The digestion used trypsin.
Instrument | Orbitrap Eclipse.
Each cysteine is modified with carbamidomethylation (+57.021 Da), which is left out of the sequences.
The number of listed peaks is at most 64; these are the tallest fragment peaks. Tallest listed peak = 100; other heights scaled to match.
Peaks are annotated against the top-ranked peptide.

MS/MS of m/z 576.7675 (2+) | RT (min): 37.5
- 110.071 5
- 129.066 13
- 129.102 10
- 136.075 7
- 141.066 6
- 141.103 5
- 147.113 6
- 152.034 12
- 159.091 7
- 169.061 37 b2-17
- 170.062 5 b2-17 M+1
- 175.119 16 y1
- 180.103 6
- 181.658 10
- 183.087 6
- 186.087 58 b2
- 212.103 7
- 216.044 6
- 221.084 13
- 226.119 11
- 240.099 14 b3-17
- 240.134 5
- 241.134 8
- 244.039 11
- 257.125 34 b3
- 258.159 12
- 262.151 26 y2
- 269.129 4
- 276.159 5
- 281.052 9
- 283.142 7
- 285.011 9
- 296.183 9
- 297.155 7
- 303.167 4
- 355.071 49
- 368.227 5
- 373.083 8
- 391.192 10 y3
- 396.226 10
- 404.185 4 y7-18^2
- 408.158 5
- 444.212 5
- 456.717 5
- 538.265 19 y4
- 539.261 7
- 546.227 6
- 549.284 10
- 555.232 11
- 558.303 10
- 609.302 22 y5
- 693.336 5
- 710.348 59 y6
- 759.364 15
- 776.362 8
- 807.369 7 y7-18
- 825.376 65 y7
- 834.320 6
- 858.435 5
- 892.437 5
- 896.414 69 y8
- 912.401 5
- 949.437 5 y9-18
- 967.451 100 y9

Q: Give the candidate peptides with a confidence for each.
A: GQAADTAFESR - 99%

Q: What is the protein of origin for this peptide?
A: (2E,6E)-farnesyl diphosphate synthase (Rv3398c, P9WKH1), residues 176 to 186.

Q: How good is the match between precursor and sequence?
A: The deviation from the calculated m/z of 576.7676 is -0.2 ppm.

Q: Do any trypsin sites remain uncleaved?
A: Missed sites: 0.

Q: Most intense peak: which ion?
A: The ion observed at m/z 967.451 is y9. It represents the last 9 residues (AADTAFESR), charge 1+.